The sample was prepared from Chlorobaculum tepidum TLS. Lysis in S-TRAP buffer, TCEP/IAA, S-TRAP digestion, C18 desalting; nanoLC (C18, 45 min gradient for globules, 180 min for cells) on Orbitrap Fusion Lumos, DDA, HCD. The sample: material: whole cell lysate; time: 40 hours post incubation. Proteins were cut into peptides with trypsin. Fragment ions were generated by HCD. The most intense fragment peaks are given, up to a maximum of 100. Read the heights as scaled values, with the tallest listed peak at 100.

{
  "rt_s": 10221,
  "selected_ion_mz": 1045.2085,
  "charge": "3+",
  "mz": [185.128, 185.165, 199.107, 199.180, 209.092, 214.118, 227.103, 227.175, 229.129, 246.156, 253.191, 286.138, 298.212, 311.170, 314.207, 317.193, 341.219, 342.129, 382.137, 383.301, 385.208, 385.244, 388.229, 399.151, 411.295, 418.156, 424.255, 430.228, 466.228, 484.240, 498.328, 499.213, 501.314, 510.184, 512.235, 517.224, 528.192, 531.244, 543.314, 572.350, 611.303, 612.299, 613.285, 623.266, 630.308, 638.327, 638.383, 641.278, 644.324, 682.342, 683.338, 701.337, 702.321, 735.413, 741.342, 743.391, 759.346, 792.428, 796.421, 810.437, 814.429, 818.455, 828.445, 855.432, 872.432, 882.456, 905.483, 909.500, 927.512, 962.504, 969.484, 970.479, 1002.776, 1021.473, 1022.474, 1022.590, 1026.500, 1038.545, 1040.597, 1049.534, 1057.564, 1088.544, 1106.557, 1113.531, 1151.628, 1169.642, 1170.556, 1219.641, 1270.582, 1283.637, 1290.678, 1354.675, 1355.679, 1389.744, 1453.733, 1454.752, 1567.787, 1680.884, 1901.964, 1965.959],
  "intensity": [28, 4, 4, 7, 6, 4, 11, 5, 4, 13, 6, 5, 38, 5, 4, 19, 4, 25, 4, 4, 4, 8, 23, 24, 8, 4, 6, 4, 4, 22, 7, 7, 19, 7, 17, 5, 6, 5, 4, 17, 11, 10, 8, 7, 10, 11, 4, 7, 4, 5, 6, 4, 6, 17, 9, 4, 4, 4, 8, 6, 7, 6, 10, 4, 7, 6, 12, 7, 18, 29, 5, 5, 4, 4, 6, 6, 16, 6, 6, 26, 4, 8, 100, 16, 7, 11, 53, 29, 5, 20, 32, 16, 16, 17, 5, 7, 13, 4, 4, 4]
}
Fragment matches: 246.156 y2 +AR, 317.193 y3 +A, 388.229 y4 +A, 501.314 y5 +L, 572.350 y6 +A, 735.413 y7 +Y, 882.456 y8 +M(ox), 969.484 y9 +S, 1026.500 y10 +G, 1113.531 y11 +S, 1170.556 y12 +G, 1283.637 y13 +I, 1354.675 y14 +A, 1453.733 y15 +V, 185.128 b2 +AL, 298.212 b3 +I, 411.295 b4 +I, 498.328 b5 +S, 828.445 b9, 927.512 b10 +V, 1040.597 b11 +I, 1169.642 b12 +E, 1567.787 b16, 229.129 y2-NH3, 818.455 y8-CH4SO, 905.483 y9-CH4SO, 962.504 y10-CH4SO, 1049.534 y11-CH4SO, 1106.557 y12-CH4SO, 1219.641 y13-CH4SO, 1290.678 y14-CH4SO, 1389.744 y15-CH4SO, 638.383 b7-H2O, 810.437 b9-H2O, 909.500 b10-H2O, 1022.590 b11-H2O, 1151.628 b12-H2O, 383.301 a4, 214.118 internal AAA, 286.138 internal DGI, 314.207 internal IIS, 341.219 internal GIVA, 342.129 internal PED, 385.208 internal GDVI, 399.151 internal PEDG, 512.235 internal PEDGI, 611.303 internal PEDGIV, 970.479 y9 13C, 1355.679 y14 13C
Candidate sequences:
#1 ALIISGTGDVIEPEDGIVAIGSGSM(ox)YALAAAR [firm]
Mods: oxidation on M25
Molecular formula: C136H225N35O47S
Precursor error: +0.8 ppm
Bond coverage: 23 of 31
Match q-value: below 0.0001
Protein match: ATP-dependent protease subunit HslV (hslV, Q8KD62)
Protein positions: 113-144
Precursor neutral mass: 3132.604 Da
Stretches of unproven order: A1-L2, G6-D9, P13-G16, A31-R32